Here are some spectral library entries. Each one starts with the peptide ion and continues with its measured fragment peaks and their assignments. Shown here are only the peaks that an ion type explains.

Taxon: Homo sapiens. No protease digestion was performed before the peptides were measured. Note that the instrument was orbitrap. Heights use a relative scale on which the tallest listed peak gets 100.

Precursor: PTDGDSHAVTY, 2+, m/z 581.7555
110.072 : 19 = immonium H
136.076 : 23 = immonium Y
171.113 : 22 = a2
173.129 : 35 = VT-CO internal
182.081 : 16 = y1
199.108 : 16 = b2
201.123 : 13 = VT internal
283.128 : 27 = y2
296.134 : 5 = SHA internal
682.278 : 12 = a7
710.273 : 85 = b7
763.297 : 4 = b8-H2O
781.310 : 100 = b8
964.394 : 3 = y9
1065.447 : 4 = y10
Probability: 0.99

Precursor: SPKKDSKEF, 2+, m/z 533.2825
84.081 : 13 = immonium K-NH3
120.081 : 7 = immonium F
157.097 : 15 = a2
166.086 : 10 = y1
185.092 : 11 = b2
216.134 : 3 = SK internal
226.155 : 9 = PK internal
277.118 : 22 = y2-H2O
295.176 : 4 = b3-H2O
313.186 : 4 = b3
441.235 : 8 = y7^2
459.257 : 6 = KKDS internal
510.257 : 5 = y4
538.297 : 3 = b5-H2O
556.310 : 8 = b5
625.278 : 5 = y5
643.338 : 3 = b6
753.377 : 19 = y6
771.433 : 26 = b7
872.483 : 4 = a8
881.470 : 11 = y7
882.473 : 42 = b8-H2O
900.477 : 46 = b8
960.511 : 3 = y8-H2O
978.524 : 19 = y8
1065.556 : 100 = prec
Probability: 0.99